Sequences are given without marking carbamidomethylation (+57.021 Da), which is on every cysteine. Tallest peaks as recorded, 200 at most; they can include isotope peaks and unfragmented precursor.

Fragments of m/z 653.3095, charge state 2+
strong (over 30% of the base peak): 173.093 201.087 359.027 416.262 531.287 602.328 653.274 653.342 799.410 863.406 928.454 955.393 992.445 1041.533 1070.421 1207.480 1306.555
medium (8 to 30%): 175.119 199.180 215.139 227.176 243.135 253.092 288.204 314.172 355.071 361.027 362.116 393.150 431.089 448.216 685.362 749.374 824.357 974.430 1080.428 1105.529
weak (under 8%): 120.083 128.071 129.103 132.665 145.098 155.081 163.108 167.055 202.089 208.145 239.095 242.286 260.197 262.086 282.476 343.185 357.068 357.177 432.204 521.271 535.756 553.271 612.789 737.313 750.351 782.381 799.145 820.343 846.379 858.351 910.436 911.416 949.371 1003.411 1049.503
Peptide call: AELENM[+15.9949]ADQLR
Certainty: high
Theoretical neutral mass: 1304.6031 Da | Share of listed intensity explained: 55% | Bond coverage: 8 of 10 | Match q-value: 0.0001 | Residues whose order the peaks leave open: A1-E2, N5-M6
Fragment assignments: y_1 175.119; y_2 288.204; y_3 416.262; y_4 531.287; y_5 602.328; y_7 863.406; y_7(2+) 432.204; y_8 992.445; y_9 1105.529; y_9(2+) 553.271; b_2 201.087; b_3 314.172; y_6-64 685.362; y_7-64 799.410; y_7-17 846.379; y_8-64 928.454; y_8-18 974.430; y_9-64 1041.533; y_9-64(2+) 521.271; a_2 173.093; EL-28 internal 215.139; EL internal 243.135; NM[+15.9949] internal 262.086; LEN internal 357.177; b_2 13C 202.089

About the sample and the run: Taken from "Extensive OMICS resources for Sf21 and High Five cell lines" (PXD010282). Species listed for the study: Spodoptera frugiperda and Trichoplusia ni. Sample details: strain: High Five; material: cells; extract: tryptic peptides, high pH reversed-phase prefractionated; method: MaxQuant Andromeda peak list, HCD FTMS. Digestion was done with trypsin. Where isotope peaks gave a fragment's charge, it was converted to its singly charged m/z.